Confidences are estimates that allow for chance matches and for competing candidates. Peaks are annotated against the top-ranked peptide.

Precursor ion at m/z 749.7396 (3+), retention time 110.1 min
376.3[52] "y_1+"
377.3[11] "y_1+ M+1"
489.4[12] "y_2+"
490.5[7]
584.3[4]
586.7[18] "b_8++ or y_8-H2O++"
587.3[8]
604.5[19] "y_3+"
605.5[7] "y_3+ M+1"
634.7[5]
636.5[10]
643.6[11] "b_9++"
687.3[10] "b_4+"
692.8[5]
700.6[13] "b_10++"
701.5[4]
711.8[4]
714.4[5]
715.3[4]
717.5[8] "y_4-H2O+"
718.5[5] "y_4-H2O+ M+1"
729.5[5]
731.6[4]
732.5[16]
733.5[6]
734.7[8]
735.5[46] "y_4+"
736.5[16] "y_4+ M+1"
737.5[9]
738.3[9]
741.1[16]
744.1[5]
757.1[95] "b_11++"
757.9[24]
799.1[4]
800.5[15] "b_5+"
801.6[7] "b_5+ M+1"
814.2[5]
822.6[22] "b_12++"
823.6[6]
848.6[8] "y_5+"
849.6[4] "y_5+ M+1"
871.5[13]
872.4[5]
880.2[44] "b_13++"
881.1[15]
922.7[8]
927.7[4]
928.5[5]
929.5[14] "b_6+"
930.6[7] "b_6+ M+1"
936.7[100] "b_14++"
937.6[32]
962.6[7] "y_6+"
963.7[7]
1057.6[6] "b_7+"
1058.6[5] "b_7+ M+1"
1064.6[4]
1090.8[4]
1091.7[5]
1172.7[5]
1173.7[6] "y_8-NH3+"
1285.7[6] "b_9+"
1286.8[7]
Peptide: [TMT6plex]-SNQQLEQDLNIMDIK[TMT6plex]
Assignment confidence: 99%
PTMs: a TMT 6/10/11-plex tag on the N-terminus and a TMT 6/10/11-plex tag on K15
Elemental formula: C90[13C]8H165N23[15N]2O32S
Theoretical neutral mass: 2246.1982 Da
Mass error: -0.6 ppm
Share of listed intensity explained: 67%
Backbone bonds with an ion: 10 of 14
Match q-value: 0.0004
From protein: Ras GTPase-activating-like protein IQGAP3 (IQGAP3, Q86VI3)
Protein positions: 887-901
Measured neutral mass: 2246.197 Da
Residues whose order the peaks leave open: S1-Q4, D8-L9

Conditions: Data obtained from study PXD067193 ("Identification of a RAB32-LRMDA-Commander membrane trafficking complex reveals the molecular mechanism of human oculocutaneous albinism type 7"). Sample: Homo sapiens. Conditions of this sample: material: GFP-trap pulldown from cultured cells; treatment: GFP-trap pull-down; method: TMT 10plex, high-pH fractionated, SPS-MS3, Proteome Discoverer result file. Proteins were proteolysed with trypsin. Peptides were fragmented with CID. The fragment scans are low resolution (about ±0.5 m/z).